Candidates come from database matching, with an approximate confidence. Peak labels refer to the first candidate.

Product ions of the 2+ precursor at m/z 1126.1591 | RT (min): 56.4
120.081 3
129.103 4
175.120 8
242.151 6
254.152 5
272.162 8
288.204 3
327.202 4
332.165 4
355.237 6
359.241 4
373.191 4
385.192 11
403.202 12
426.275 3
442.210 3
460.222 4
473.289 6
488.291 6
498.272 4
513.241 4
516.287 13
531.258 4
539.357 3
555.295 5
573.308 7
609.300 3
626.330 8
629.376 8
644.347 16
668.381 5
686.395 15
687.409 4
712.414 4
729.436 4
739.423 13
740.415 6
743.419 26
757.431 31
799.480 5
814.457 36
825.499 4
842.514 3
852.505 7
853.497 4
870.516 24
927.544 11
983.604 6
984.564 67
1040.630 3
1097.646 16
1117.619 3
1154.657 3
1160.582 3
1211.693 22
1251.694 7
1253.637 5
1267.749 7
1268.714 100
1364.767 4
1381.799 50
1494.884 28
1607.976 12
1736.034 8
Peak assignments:
175.120: y1
288.204: y2
359.241: y3
473.289: y4
629.376: y6
686.395: y7
743.419: y8
814.457: y9
927.544: y10
984.564: y11
1097.646: y12
1211.693: y13
1268.714: y14
1381.799: y15
1494.884: y16
1607.976: y17
1736.034: y18
272.162: b3
403.202: b4
516.287: b5
644.347: b6
757.431: b7
870.516: b8
983.604: b9
1040.630: b10
1154.657: b11
1267.749: b12
1251.694: y14-17
1364.767: y15-17
254.152: b3-18
385.192: b4-18
498.272: b5-18
626.330: b6-18
739.423: b7-18
852.505: b8-18
853.497: b8-17
488.291: a5
729.436: a7
242.151: IQ internal
332.165: LSM internal
355.237: IQL internal
373.191: MIQ internal
460.222: SMIQ internal
Sequences that fit:
- ALSMIQLLLGNIGIAGGGVNALR 0.99
Elemental formula: C99H175N29O28S | Mass error: +6.9 ppm | Bond coverage: 19 of 22 | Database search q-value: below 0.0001 | Source protein: Formate dehydrogenase, alpha subunit, selenocysteine-containing (fdnG-2, Q728X0) | Protein positions: 418-440 | Order taken from the database: A1-S3, G18-V19

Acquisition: The study covers Nitratidesulfovibrio vulgaris str. Hildenborough and Methanococcus maripaludis S2. Sample details: material: whole cells; medium: CCMA medium, anaerobic, 37 °C; time: stationary phase. Digestion enzyme: trypsin. The mass spectrometer used was Orbitrap Exploris 480, with HCD as the fragmentation method.